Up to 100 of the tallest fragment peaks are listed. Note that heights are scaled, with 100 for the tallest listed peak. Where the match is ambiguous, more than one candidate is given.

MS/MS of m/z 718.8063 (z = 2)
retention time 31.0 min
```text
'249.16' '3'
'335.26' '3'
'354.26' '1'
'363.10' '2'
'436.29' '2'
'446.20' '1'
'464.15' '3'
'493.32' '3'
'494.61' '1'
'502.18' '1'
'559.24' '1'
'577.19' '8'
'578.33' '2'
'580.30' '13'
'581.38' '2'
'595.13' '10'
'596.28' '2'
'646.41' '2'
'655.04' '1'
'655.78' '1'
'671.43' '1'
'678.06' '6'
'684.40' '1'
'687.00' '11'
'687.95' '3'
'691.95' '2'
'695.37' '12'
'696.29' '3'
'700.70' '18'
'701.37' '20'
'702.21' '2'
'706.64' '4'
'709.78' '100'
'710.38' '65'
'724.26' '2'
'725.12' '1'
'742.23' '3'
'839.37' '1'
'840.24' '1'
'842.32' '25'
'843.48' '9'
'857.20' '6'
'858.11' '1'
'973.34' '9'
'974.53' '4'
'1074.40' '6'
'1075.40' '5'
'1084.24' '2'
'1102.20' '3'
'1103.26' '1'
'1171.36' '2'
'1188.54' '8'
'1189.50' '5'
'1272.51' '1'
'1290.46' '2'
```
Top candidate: M[Oxidation]TNTMFDSGTSTK (99%)
Precursor mass error: +1.5 ppm; Matched intensity: 57%; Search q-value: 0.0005; From protein: TldD protein (SAMN02745229_00647, A0A1M5TXM7); Position in protein: 362-374; Measured neutral mass: 1435.598 Da; Order not fixed by the main ion series: M1-T2, N3-T4, G9-T10, S11-K13
Explained peaks:
249.16: b2
464.15: b4
493.32: y5
577.19: b5-H2O
580.30: y6
581.38: y6 isotope
595.13: b5
596.28: b5 isotope
695.37: y7
696.29: y7 isotope
709.78: prec-H2O++
724.26: b6-H2O
742.23: b6
842.32: y8
843.48: y8 isotope
857.20: b7
858.11: b7 isotope
973.34: y9
974.53: y9 isotope
1102.20: b10
1103.26: b10 isotope
1188.54: y11

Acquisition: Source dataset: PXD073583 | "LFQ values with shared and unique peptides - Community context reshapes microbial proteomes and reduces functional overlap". Sample details: medium: YCFA medium. Proteins were cut into peptides with trypsin. The peptide ions were fragmented by CID. Fragment tolerance: 0.5 m/z.